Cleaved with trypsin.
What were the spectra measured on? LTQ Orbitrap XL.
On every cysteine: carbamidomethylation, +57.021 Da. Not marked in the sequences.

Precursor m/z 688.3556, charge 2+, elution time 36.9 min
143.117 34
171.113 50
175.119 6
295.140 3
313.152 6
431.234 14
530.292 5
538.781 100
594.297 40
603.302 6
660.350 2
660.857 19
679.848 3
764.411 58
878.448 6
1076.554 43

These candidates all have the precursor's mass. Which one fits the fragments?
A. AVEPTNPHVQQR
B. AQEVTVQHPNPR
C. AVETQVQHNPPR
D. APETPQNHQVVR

A, namely AVEPTNPHVQQR.

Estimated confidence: secure
Annotation: 175.119 y1, 431.234 y3, 764.411 y6, 878.448 y7, 1076.554 y9, 538.781 y9²⁺, 603.302 y10²⁺, 171.113 b2, 143.117 a2, 679.848 precursor-NH3²⁺, 295.140 int PTN-H2O, 313.152 int PTN